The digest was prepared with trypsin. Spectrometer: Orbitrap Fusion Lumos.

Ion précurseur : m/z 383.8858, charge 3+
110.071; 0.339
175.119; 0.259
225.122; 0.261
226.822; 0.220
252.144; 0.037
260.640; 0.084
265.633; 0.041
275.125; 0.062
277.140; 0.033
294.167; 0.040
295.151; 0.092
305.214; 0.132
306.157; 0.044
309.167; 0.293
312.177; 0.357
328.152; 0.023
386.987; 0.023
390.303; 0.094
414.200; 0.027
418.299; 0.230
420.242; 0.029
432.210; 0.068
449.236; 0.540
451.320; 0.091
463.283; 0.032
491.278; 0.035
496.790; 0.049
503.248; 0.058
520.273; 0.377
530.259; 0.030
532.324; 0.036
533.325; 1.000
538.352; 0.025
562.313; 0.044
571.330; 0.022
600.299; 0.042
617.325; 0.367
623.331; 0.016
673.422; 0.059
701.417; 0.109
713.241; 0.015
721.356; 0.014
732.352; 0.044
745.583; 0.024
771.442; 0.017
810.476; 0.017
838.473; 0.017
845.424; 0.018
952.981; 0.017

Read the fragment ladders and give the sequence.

Charge 3+ and m/z 383.8858 put the neutral mass of the precursor at 1148.636 Da.

y ions: C-terminus first, starting mass water plus a proton (19.018):
y1 175.119: +156.101 = R
y2 312.177: +137.058 = H
y3 449.236: +137.059 = H
y4 520.273: +71.037 = A
y5 617.325: +97.052 = P
y6 732.352: +115.027 = D
MH+ exceeds the last y ion by 417.29, corresponding to L/I with the terminal +304.21

Here is the b series, read from the N-terminus and starting from a proton (1.007):
b1 418.299: +417.292 = L/I with the terminal +304.21
b2 533.325: +115.026 = D
b4 701.417: +168.092 = a gap that could be A + P
b5 838.473: +137.056 = H
The whole peptide (MH+ - H2O) lies 293.16 above the last b ion, matching a gap that could be H + R

matched_peptide = (tmtpro)-LDPAHHR; calculated_mass = 1148.638 Da. Note that the steps do not separate L from I.

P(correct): 99%
Matched peaks: 110.071 is immonium H, 175.119 is y1, 225.122 is y3²⁺, 260.640 is y4²⁺, 275.125 is int(HH), 294.167 is y2-H2O, 295.151 is y2-NH3, 305.214 is cleaved tag, 306.157 is int(PAH), 309.167 is y5²⁺, 312.177 is y2, 390.303 is a1, 418.299 is b1, 432.210 is y3-NH3, 449.236 is y3, 503.248 is y4-NH3, 520.273 is y4, 533.325 is b2, 600.299 is y5-NH3, 617.325 is y5, 673.422 is a4, 701.417 is b4, 732.352 is y6, 810.476 is a5, 838.473 is b5